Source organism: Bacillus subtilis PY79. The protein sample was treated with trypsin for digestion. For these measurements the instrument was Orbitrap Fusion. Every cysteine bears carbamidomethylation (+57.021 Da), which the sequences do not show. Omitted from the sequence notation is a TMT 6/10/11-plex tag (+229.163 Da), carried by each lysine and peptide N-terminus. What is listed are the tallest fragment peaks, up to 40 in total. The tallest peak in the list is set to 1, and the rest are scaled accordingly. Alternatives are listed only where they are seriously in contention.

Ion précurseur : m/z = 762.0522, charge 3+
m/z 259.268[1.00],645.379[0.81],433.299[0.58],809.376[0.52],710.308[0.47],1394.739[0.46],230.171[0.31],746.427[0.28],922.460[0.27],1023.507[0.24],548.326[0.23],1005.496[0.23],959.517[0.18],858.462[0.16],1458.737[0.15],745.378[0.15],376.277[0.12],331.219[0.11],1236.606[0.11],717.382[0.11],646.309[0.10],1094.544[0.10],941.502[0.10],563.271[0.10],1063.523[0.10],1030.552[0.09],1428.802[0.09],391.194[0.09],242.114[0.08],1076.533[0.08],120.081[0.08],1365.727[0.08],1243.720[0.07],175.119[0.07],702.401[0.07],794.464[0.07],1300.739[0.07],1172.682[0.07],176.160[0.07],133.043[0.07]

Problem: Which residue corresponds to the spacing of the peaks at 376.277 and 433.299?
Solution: The distance between the peaks is 57.022, which fits the residue mass of glycine (G), 57.021.

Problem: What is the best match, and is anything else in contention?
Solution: EM(ox)GM(ox)VITACANVTPDGK
Estimated confidence: 0.99
Runners-up: -

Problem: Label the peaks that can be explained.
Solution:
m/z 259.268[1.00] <?>,645.379[0.81] <y4+>,433.299[0.58] <y2+>,809.376[0.52] <b5+>,710.308[0.47] <b4+>,1394.739[0.46] <?>,230.171[0.31] <cleaved tag>,746.427[0.28] <y5+>,922.460[0.27] <b6+>,1023.507[0.24] <b7+>,548.326[0.23] <y3+>,1005.496[0.23] <b7-H2O+>,959.517[0.18] <?>,858.462[0.16] <b6-CH4SO+>,1458.737[0.15] <y12-NH3+>,745.378[0.15] <b5-CH4SO+>,376.277[0.12] <y1+>,331.219[0.11] <a1+>,1236.606[0.11] <?>,717.382[0.11] <?>,646.309[0.10] <b4-CH4SO+>,1094.544[0.10] <b8+>,941.502[0.10] <?>,563.271[0.10] <b3+>,1063.523[0.10] <?>,1030.552[0.09] <b8-CH4SO+>,1428.802[0.09] <?>,391.194[0.09] <?>,242.114[0.08] <?>,1076.533[0.08] <b8-H2O+>,120.081[0.08] <?>,1365.727[0.08] <?>,1243.720[0.07] <?>,175.119[0.07] <?>,702.401[0.07] <?>,794.464[0.07] <?>,1300.739[0.07] <?>,1172.682[0.07] <?>,176.160[0.07] <?>,133.043[0.07] <immonium C(cam)>

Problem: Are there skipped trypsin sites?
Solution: No.

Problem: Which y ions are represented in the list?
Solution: y1, y2, y3, y4 and y5.

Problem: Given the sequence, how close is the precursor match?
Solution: We calculate m/z 762.0511, so the error is +1.4 ppm.